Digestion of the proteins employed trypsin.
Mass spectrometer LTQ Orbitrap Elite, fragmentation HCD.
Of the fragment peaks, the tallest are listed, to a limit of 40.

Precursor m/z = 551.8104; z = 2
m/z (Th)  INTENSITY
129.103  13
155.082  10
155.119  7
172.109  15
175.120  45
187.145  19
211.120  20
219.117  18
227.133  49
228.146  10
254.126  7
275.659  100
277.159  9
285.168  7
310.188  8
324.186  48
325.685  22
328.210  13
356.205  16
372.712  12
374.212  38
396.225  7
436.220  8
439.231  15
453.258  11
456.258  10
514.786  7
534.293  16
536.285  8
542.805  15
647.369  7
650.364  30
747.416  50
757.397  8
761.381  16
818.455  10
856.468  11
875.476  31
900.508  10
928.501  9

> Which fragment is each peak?
175.120 y1 +R, 650.364 y5, 325.685 y5++, 747.416 y6 +P, 374.212 y6++, 875.476 y7 +Q, 228.146 b2 +RA, 356.205 b3 +Q, 453.258 b4 +P, 227.133 b4++, 928.501 b8, 211.120 b2-NH3, 328.210 a3, 900.508 a8, 542.805 precursor-H2O++

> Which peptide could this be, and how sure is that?
RAQPKM[Oxidation]VTR
Confidence: 85%